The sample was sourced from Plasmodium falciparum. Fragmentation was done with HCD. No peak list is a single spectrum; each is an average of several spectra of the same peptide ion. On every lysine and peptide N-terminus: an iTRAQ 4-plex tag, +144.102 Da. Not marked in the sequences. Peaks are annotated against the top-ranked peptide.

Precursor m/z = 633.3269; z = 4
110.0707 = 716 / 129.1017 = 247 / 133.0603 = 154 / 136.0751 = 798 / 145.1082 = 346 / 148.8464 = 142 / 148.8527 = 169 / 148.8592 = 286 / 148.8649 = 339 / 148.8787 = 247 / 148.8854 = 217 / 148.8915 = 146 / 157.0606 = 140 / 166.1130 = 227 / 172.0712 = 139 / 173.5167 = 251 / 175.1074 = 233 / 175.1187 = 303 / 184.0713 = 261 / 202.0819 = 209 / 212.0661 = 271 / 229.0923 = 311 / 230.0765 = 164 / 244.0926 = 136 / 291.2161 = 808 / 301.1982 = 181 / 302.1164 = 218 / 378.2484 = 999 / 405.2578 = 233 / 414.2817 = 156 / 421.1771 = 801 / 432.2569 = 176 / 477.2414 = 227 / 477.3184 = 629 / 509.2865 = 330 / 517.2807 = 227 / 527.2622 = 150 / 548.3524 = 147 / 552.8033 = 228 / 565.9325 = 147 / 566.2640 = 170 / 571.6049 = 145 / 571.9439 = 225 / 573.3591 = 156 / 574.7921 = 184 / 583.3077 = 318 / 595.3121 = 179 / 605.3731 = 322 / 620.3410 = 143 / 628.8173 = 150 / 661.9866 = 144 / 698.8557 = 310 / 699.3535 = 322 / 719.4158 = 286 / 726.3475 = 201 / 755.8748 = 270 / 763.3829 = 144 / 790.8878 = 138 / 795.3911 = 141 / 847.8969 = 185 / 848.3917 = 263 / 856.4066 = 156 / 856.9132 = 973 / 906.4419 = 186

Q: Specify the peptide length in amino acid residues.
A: 20 amino acid residues.

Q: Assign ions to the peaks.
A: 136.0751 -> Imm-Y | 145.1082 -> intact tag | 172.0712 -> internal NG | 184.0713 -> internal SN-18 | 202.0819 -> internal SN | 230.0765 -> internal ND | 244.0926 -> internal EN | 291.2161 -> y1 | 378.2484 -> y2 | 477.3184 -> y3 | 509.2865 -> b7^2 | 548.3524 -> y4 | 552.8033 -> b8^2 | 571.6049 -> b13^3 | 571.9439 -> b13^3 13C | 605.3731 -> y5 | 628.8173 -> parent-18^4 | 698.8557 -> b10^2 | 699.3535 -> b10^2 13C | 719.4158 -> y6 | 755.8748 -> b11^2 | 790.8878 -> b12-17^2 | 847.8969 -> b13-18^2 | 848.3917 -> b13-17^2 | 856.9132 -> b13^2 | 906.4419 -> b14^2

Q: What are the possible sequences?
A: GRKASNDSYENSDVNGAVSK - high

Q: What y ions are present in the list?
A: y1, y2, y3, y4, y5 and y6.